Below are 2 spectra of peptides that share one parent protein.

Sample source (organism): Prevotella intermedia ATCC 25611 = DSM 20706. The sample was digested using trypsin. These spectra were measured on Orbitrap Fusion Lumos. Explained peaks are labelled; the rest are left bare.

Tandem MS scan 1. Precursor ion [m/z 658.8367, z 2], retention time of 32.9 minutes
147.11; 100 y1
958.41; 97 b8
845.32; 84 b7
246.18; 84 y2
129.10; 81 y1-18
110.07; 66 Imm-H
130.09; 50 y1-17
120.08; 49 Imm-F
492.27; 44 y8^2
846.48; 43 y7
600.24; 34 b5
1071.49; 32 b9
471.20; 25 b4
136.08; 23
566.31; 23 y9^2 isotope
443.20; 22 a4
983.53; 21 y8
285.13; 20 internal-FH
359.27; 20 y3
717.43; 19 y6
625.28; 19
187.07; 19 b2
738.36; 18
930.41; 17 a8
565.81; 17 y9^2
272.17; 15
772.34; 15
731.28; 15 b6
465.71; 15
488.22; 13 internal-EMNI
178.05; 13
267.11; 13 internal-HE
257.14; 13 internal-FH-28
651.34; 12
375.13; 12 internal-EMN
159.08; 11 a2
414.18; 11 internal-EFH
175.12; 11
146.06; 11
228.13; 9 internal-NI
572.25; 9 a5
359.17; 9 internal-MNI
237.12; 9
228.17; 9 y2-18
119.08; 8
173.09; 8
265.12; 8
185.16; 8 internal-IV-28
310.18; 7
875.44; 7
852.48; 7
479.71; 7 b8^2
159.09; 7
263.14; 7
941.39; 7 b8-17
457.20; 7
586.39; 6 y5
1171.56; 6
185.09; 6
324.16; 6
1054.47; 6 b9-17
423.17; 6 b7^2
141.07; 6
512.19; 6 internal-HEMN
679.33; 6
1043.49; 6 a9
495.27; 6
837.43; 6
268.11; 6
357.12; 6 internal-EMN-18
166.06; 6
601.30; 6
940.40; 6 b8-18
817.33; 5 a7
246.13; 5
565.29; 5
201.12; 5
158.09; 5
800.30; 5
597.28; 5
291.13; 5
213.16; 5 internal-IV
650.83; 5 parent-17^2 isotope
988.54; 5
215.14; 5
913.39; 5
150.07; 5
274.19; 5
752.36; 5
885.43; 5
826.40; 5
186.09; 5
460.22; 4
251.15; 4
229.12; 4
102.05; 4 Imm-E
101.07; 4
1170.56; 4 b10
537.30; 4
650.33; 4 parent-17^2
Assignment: GEFHEMNIIVK (secure, 99%)

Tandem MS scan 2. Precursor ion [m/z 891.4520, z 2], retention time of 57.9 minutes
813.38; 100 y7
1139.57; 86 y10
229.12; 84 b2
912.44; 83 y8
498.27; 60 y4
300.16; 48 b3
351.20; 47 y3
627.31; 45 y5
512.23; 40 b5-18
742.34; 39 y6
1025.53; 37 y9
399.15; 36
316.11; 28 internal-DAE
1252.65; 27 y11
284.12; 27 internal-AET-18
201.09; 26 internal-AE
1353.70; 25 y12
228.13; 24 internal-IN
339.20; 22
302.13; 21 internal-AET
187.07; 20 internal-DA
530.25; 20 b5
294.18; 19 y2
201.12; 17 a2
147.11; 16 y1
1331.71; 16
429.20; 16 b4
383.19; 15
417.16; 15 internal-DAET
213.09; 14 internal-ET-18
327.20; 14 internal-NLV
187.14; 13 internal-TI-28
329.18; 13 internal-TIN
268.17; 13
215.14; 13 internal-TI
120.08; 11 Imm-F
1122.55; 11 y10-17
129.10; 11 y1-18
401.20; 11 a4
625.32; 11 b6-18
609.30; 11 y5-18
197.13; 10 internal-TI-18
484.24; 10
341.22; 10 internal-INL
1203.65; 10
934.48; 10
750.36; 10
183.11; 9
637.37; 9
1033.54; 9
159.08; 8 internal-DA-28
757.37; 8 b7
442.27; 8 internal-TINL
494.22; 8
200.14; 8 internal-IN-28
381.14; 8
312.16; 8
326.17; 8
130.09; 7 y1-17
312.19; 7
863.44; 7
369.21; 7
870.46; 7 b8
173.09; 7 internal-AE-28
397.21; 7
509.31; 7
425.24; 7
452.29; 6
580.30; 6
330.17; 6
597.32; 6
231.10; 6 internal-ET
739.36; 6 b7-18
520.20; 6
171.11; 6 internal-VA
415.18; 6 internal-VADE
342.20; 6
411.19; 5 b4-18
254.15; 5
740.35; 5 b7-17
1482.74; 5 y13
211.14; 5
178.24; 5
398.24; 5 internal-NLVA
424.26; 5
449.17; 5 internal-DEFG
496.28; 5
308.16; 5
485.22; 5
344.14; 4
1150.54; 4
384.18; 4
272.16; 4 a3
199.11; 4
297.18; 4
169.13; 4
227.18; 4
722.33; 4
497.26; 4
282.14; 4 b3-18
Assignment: LDAETINLVADEFGFK (secure, 99%)

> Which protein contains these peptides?
Translation initiation factor IF-2 (infB, A0A2D3LIT6).

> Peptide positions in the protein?
LDAETINLVADEFGFK (423-438), GEFHEMNIIVK (758-768).

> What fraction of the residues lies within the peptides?
The covered part amounts to 27 of 963 residues (3%).